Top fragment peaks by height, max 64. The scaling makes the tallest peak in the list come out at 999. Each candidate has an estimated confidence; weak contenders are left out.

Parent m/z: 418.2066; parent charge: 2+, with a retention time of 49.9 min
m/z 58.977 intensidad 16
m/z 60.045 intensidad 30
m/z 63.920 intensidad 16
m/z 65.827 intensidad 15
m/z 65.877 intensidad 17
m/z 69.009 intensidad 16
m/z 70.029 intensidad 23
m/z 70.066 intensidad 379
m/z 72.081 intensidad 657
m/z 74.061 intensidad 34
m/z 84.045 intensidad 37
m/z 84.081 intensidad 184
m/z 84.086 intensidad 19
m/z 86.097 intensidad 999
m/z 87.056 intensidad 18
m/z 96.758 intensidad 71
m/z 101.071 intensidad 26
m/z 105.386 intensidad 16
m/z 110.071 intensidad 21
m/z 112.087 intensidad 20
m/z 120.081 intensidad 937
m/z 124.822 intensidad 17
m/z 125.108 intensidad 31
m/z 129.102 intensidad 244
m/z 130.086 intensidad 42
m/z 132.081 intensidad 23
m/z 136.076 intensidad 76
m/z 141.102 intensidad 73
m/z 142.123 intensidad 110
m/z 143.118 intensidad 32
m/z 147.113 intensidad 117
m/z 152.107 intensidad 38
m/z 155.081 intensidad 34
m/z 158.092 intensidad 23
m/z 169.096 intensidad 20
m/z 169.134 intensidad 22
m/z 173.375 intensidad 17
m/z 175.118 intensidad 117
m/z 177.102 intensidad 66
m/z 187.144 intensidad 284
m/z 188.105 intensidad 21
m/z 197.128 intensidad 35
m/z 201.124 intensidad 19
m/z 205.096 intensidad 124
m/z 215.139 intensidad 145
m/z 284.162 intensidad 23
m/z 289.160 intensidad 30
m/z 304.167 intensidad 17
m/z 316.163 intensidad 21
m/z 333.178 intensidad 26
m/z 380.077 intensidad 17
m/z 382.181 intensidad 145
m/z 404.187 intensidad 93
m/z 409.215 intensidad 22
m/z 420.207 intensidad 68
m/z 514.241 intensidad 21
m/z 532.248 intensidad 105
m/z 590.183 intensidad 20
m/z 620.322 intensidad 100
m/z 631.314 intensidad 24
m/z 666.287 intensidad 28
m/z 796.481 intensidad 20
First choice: FGVQNDR
Chance of being right: 0.80
Close rivals: another sequence or form 0.20
Ions assigned:
72.081  immonium V
84.045  immonium Q-NH3
87.056  immonium N
101.071  immonium Q
112.087  immonium R-NH3
120.081  immonium F
158.092  y1-NH3
175.118  y1
177.102  a2
205.096  b2
304.167  b3
316.163  y5 2+
404.187  y3
514.241  y4-H2O
532.248  y4
631.314  y5

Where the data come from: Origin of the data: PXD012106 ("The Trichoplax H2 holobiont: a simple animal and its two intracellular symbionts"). This one is from Trichoplax sp. H2. Conditions of this sample: material: whole animals. Proteins were digested with trypsin. Mass spectrometer Q Exactive, fragmentation HCD.